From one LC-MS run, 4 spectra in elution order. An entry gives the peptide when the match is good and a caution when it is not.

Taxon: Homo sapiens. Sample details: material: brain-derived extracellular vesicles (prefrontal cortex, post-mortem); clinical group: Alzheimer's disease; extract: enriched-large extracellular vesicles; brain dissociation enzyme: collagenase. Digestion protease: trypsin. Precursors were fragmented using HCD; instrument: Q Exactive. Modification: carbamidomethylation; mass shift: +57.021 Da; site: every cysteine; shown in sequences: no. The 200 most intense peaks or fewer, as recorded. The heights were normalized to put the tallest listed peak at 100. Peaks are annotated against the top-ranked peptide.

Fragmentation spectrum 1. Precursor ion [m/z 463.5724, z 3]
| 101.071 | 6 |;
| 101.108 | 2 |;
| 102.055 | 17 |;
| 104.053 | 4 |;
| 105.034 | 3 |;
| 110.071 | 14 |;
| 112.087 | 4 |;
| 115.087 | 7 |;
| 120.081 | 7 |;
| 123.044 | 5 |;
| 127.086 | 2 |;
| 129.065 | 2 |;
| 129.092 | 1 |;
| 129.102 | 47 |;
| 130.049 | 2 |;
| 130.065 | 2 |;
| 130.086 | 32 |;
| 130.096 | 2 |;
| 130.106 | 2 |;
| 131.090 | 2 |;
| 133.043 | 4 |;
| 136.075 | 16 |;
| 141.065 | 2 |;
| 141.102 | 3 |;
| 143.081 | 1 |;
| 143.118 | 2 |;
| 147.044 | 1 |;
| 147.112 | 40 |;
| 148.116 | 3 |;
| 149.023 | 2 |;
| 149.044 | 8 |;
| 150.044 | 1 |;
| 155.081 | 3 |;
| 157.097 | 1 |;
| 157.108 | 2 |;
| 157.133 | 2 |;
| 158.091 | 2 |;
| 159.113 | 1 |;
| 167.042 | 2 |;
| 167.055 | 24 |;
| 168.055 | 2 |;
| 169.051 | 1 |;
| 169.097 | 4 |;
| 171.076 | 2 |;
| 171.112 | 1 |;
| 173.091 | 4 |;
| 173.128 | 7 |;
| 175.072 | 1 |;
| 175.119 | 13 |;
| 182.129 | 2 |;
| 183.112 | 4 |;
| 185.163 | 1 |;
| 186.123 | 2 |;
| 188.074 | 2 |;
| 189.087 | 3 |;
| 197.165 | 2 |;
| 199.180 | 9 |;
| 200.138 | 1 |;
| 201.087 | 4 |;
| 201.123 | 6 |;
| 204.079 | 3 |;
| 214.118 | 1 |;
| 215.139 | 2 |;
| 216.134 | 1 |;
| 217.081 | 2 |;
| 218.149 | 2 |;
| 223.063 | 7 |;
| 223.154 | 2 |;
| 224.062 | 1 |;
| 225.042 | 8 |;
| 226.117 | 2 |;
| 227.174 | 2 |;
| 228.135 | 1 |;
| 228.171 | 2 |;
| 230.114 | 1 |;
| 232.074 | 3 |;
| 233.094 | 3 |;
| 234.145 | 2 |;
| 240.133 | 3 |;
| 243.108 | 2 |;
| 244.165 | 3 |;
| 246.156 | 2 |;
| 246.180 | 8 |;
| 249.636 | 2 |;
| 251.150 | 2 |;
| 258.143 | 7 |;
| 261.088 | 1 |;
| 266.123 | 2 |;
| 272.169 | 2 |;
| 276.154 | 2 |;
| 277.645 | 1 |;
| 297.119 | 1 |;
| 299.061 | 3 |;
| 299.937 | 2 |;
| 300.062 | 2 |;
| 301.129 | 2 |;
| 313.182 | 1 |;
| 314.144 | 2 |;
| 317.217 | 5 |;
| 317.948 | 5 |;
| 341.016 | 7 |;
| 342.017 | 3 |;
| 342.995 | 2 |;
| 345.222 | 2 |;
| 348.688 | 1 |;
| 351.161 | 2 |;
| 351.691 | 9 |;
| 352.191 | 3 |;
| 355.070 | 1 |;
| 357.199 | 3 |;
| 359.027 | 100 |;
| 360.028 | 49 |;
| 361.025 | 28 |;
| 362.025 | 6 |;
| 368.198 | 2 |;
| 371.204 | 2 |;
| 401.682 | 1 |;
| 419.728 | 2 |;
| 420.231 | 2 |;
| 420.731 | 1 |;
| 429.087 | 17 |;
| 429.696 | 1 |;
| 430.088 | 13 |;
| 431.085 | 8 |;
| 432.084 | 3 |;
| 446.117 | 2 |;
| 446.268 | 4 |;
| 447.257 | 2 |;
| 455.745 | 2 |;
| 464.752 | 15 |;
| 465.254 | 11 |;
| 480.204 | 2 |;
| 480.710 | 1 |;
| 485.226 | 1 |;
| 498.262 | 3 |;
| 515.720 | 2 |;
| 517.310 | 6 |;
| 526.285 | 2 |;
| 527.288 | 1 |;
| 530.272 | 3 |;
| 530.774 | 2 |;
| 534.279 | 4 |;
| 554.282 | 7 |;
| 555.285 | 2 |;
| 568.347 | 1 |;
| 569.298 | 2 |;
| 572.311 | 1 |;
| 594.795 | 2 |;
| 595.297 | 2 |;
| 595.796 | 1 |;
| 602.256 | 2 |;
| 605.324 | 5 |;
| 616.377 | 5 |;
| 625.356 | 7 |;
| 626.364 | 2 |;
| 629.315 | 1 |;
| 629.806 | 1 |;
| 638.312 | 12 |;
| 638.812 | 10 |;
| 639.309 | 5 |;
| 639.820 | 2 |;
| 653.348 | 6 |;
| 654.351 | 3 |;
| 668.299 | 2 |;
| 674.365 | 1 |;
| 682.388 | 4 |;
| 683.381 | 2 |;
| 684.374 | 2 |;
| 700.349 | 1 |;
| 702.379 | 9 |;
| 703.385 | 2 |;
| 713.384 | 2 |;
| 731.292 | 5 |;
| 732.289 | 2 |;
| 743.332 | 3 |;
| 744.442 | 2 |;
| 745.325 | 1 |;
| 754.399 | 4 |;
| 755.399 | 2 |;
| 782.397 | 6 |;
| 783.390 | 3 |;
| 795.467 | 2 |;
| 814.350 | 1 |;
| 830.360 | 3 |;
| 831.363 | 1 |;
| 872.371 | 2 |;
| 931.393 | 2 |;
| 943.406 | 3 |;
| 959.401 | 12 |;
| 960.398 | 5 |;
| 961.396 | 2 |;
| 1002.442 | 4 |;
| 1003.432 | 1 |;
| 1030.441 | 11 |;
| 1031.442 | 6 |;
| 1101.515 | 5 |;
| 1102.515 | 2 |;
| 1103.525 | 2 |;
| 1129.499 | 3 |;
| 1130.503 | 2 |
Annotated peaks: y_1+ (147.112), y_2+ (246.180), y_3+ (317.217), y_3++ (159.113), y_6+ (674.365), y_9++ (530.272), y_10++ (594.795), y_11++ (638.312), b_2+ (201.123), y_1-H2O+ (129.102), y_1-NH3+ (130.086), y_2-H2O+ (228.171), b_2-H2O+ (183.112), a_2+ (173.128), Imm-K (101.108), Imm-E (102.055), Imm-R-NH3 (112.087), y_1-NH3+ 13C (131.090), y_1+ 13C (148.116), y_9++ 13C (530.774), y_10++ 13C (595.297), y_10++ 13C2 (595.796), y_11++ 13C (638.812), y_11++ 13C2 (639.309)
Potential peptides:
1) ISENRDEVEAVK | 99%
PTMs: none
Molecular formula: C57H97N17O23
Theoretical neutral mass: 1387.6943 Da
Precursor mass error: +0.8 ppm

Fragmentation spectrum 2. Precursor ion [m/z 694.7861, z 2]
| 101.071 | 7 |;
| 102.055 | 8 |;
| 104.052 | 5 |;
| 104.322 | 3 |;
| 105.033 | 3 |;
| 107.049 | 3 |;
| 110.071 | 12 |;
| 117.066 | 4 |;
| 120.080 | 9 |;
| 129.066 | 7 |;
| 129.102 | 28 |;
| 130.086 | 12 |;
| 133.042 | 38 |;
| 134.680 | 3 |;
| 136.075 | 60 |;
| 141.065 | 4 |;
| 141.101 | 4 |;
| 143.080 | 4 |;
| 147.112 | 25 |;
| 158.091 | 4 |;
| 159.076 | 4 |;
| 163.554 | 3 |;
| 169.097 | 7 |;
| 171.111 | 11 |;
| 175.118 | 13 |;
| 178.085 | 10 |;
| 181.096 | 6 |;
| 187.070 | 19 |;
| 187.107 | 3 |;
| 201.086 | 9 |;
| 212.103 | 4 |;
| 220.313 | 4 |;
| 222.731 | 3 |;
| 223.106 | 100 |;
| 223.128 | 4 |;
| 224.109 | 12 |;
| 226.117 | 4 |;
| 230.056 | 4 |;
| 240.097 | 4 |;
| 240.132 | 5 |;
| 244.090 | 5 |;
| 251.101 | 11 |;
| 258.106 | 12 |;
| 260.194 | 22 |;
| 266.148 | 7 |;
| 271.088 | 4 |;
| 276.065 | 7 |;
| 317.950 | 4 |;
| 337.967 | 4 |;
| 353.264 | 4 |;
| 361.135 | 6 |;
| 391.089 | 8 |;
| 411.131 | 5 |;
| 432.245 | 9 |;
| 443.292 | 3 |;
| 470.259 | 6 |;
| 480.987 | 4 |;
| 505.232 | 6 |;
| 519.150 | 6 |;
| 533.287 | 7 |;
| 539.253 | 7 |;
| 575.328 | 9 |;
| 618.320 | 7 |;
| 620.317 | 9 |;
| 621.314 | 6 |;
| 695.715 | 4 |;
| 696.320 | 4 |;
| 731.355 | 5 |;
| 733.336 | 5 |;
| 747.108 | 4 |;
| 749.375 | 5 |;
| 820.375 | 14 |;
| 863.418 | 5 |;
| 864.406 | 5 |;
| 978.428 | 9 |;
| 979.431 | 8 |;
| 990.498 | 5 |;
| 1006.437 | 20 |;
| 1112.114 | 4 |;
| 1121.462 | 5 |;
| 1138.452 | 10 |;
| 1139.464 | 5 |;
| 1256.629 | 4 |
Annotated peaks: y_1+ (147.112), y_2+ (260.194), y_4+ (432.245), y_5+ (533.287), y_6+ (620.317), y_8+ (863.418), y_9+ (978.428), y_10+ (1138.452), b_2+ (251.101), b_3+ (411.131), y_1-H2O+ (129.102), y_1-NH3+ (130.086), y_7-NH3+ (731.355), a_2+ (223.106), internal TG-H2O (141.065), internal TG (159.076), internal DQ (244.090), internal CN(deam) (276.065), internal STGD (361.135), internal CN(deam)D (391.089), Imm-Q (101.071), Imm-C(cam) (133.042), Imm-Y (136.075), a_2+ 13C (224.109), y_9+ 13C (979.431), y_10+ 13C (1139.464)
Potential peptides:
1) SYCN(deam)DQSTGDIK | 80%
2) SYCNDQ(deam)STGDIK | 15%
Localization is not certain.

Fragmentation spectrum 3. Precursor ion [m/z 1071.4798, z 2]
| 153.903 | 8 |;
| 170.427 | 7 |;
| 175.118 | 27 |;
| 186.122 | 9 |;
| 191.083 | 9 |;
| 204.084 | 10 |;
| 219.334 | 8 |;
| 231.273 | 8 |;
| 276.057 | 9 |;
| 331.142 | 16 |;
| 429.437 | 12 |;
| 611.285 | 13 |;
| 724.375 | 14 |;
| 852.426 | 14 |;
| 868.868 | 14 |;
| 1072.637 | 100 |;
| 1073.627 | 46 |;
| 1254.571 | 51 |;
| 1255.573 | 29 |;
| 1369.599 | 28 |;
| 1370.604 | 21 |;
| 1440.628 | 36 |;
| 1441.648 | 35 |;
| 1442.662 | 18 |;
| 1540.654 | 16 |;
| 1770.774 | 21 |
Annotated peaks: y_1+ (175.118), y_4+ (611.285), y_5+ (724.375), y_6+ (852.426), y_10+ (1254.571), y_11+ (1369.599), y_12+ (1440.628), y_15+ (1770.774), internal VCA (331.142), y_10+ 13C (1255.573), y_11+ 13C (1370.604)
Potential peptides:
1) GTNVCAVAN(deam)GGCQQLCLYR | 90%
PTMs: deamidation on N9
Molecular formula: C86H140N28O30S3
Theoretical neutral mass: 2140.9452 Da
Precursor mass error: -0.1 ppm

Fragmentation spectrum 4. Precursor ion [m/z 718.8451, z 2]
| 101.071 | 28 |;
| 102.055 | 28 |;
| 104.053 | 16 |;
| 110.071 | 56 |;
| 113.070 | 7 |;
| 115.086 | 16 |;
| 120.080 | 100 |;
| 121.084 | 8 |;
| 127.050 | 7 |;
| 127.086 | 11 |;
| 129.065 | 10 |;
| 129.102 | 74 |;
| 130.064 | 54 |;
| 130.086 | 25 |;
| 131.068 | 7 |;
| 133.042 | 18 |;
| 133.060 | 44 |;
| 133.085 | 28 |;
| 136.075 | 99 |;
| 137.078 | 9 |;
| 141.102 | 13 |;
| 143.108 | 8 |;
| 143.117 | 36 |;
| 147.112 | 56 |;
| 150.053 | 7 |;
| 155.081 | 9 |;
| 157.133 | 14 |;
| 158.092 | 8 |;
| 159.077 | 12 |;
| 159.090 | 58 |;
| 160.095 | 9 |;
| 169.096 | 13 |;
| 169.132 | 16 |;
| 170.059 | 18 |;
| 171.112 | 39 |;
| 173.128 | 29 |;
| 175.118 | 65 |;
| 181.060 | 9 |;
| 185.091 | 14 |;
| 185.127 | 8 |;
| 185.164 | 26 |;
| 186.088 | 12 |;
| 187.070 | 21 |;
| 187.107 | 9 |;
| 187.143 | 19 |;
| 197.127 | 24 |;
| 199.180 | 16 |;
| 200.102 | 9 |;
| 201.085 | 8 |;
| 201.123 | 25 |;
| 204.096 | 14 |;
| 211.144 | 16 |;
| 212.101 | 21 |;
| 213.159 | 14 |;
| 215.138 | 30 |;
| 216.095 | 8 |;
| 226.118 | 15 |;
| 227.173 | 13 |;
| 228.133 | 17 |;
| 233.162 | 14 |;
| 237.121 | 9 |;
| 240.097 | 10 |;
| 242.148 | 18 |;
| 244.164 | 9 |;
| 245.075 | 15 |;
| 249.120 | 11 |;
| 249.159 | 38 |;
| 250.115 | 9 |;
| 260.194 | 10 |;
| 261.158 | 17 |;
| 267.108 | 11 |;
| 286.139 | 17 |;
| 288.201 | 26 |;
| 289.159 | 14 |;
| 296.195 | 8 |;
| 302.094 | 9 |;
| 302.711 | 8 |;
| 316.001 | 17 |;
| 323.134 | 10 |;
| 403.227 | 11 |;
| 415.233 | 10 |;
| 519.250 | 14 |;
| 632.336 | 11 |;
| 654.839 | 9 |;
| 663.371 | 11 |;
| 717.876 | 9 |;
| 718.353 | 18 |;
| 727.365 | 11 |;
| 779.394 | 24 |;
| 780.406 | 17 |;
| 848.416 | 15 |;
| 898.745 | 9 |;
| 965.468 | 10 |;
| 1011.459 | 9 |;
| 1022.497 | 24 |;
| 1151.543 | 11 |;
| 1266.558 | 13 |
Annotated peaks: y_1+ (175.118), y_2+ (289.159), y_4+ (519.250), y_5+ (632.336), y_6+ (779.394), y_7+ (965.468), y_8+ (1022.497), y_9+ (1151.543), y_10+ (1266.558), b_2+ (171.112), b_3+ (286.139), y_1-NH3+ (158.092), a_2+ (143.117), internal DEG (302.094), Imm-E (102.055), Imm-F (120.080), Imm-W (159.090), Imm-F 13C (121.084), Imm-W 13C (160.095)
Potential peptides:
1) VADEGWFITENR | 99%
PTMs: none
Molecular formula: C64H93N17O21
Theoretical neutral mass: 1435.6732 Da
Precursor mass error: +1.7 ppm